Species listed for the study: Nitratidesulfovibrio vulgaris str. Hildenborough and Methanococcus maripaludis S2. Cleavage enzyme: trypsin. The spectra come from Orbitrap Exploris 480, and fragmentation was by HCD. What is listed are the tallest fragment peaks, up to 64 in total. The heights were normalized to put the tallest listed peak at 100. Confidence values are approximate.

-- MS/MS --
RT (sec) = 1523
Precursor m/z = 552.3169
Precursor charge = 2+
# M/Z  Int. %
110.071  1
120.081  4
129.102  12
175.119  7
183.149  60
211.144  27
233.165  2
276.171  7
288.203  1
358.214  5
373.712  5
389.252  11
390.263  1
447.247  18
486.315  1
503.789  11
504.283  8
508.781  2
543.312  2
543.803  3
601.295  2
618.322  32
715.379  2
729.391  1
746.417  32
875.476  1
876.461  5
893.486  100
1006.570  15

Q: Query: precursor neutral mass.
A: Subtract 1.00728 from the m/z and multiply the result by 2: 1102.619 Da.

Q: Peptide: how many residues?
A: Residues: 9.

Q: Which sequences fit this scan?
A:
1. PIFKNDTLR [0.99]

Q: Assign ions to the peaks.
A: 120.081 F immonium, 175.119 y1+, 183.149 a2+, 211.144 b2+, 276.171 FK internal, 288.203 y2+, 358.214 b3+, 373.712 y6++, 389.252 y3+, 447.247 y7++, 503.789 y8++, 504.283 y4+, 543.312 p-H2O++, 543.803 p-NH3++, 601.295 y5-NH3+, 618.322 y5+, 715.379 b6+, 729.391 y6-NH3+, 746.417 y6+, 875.476 y7-H2O+, 876.461 y7-NH3+, 893.486 y7+, 1006.570 y8+

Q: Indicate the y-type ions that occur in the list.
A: y1, y2, y3, y4, y5, y6, y7 and y8.

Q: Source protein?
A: CBS domain-containing protein (MMP1016, Q6LYH5, Methanococcus maripaludis), residues 238 to 246.

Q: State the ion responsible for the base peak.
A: m/z 893.486 is y7+: the last 7 residues (FKNDTLR), charge 1+.

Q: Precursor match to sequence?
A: theoretical_mz=552.3140; error=+5.2 ppm.